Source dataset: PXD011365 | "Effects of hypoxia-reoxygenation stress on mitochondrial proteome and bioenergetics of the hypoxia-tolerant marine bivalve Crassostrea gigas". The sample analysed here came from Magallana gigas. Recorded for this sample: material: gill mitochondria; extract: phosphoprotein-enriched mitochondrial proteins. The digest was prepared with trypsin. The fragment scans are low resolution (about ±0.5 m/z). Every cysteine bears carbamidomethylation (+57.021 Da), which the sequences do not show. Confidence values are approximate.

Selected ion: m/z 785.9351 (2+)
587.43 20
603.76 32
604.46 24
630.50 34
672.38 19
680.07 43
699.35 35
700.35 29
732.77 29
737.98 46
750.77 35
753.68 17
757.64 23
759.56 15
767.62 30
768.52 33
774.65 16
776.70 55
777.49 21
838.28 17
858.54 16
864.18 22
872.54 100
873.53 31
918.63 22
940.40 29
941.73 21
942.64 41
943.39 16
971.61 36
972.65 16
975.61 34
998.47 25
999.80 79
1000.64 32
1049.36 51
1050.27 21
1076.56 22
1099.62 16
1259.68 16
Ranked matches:
  VIVCQVN(deam)GIEALVR	99%
Elemental formula: C68H119N19O21S | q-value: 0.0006 | Precursor neutral mass: 1569.856 Da
Annotated peaks:
587.43 20 y5
603.76 32 none
604.46 24 none
630.50 34 y11²⁺
672.38 19 none
680.07 43 y12²⁺
699.35 35 b6
700.35 29 none
732.77 29 none
737.98 46 none
750.77 35 none
753.68 17 none
757.64 23 y7
759.56 15 none
767.62 30 none
768.52 33 none
774.65 16 none
776.70 55 precursor-H2O²⁺
777.49 21 none
838.28 17 none
858.54 16 none
864.18 22 none
872.54 100 y8
873.53 31 y8 iso1
918.63 22 none
940.40 29 none
941.73 21 none
942.64 41 none
943.39 16 none
971.61 36 y9
972.65 16 y9 iso1
975.61 34 none
998.47 25 none
999.80 79 none
1000.64 32 none
1049.36 51 none
1050.27 21 none
1076.56 22 none
1099.62 16 y10
1259.68 16 y11